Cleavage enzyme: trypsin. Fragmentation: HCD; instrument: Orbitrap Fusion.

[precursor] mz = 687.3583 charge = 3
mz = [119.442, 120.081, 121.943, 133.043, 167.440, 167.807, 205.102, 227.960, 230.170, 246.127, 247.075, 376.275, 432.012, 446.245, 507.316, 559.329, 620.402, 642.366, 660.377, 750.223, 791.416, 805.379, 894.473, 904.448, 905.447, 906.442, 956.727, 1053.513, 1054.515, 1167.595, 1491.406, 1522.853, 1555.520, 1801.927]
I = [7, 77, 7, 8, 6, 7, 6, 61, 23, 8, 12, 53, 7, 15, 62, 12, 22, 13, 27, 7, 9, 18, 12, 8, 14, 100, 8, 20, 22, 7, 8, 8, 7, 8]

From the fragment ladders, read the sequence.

The 3+ precursor at m/z 687.3583 corresponds to a neutral mass of 2059.053 Da.

y ladder from the C-terminus, baseline water + proton = 19.018:
y1 376.275: +357.257 = K(+229.16)
y2 507.316: +131.041 = M
y3 620.402: +113.086 = L/I
y5 894.473: +274.071 = a gap that could be C(+57.02) + N
MH+ - last y ion: 1165.59 = an unassigned stretch

The b-ion series, read from the N-terminus, with a start of 1.007 (one proton):
b2 446.245: +445.238 = a gap that could be D + T, or E + S, after taking off the terminal +229.16
b3 559.329: +113.084 = L/I
b4 660.377: +101.048 = T
b5 791.416: +131.039 = M
b6 906.442: +115.026 = D
b7 1053.513: +147.071 = F

b 1053.513 plus y 894.473 differs from the neutral mass plus two protons by 113.08 = L/I

Combined: [445.238]LTMDFL[274.071]LMK[+229.1629]. These steps give only the mass of each gap. Each L may be isoleucine.

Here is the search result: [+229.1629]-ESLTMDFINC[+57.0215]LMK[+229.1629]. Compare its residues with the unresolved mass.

The gap of 445.238 is [+229.1629]-ES, calculated 445.238.
The gap of 274.071 is NC[+57.0215], calculated 274.074.
Calculated mass 2059.056 Da; observed 2059.053 Da.

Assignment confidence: almost certain
Explained peaks:
120.08 imm. F
133.04 imm. C(cam)
230.17 intact tag
247.08 internal MD
376.28 y1
446.25 b2
507.32 y2
559.33 b3
620.40 y3
642.37 b4-H2O
660.38 b4
791.42 b5
894.47 y5
906.44 b6
1053.51 b7
1054.52 b7 isotope